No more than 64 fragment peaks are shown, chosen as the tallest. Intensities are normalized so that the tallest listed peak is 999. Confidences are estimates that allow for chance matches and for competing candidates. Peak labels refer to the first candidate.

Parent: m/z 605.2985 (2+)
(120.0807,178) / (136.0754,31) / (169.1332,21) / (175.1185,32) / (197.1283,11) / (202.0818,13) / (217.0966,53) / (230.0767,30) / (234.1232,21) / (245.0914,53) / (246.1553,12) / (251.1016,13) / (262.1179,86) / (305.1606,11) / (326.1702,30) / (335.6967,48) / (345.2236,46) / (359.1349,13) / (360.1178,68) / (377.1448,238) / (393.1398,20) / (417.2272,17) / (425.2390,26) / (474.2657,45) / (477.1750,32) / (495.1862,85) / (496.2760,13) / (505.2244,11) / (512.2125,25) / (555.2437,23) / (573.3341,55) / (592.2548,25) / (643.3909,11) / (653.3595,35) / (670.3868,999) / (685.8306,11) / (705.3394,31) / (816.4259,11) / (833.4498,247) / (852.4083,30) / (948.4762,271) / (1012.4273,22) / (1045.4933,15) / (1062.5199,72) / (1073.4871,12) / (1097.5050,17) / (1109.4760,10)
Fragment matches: 175.1185 y1, 246.1553 y2, 345.2236 y3, 474.2657 y4, 573.3341 y5, 670.3868 y6, 335.6967 y6 2+, 833.4498 y7, 417.2272 y7 2+, 948.4762 y8, 1062.5199 y9, 262.1179 b2, 377.1448 b3, 653.3595 y6-NH3, 816.4259 y7-NH3, 1045.4933 y9-NH3, 245.0914 b2-NH3, 359.1349 b3-H2O, 360.1178 b3-NH3, 234.1232 a2, 169.1332 PV-CO internal, 197.1283 PV internal, 202.0818 ND-CO internal, 230.0767 ND internal, 326.1702 PVE internal, 393.1398 NDY internal, 425.2390 PVEV internal, 496.2760 PVEVA internal, 120.0807 Imm-F, 136.0754 Imm-Y
Peptide: FNDYPVEVAR
ID confidence: almost certain
Modifications: none
Formula: C55H80N14O17
Error: -0.1 ppm
Explained intensity: 87%
Bond coverage: 9 of 9
Source protein: Transcription-repair-coupling factor (mfd, Q99WA0)
Protein's organism: Staphylococcus aureus
Precursor neutral mass: 1208.582 Da

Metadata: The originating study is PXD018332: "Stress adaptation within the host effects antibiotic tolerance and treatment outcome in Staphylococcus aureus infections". Organism of origin: Staphylococcus aureus. Sample details: extract: insoluble protein fraction, trypsin digest. The digest was prepared with trypsin. Mass spectrometer: Q Exactive.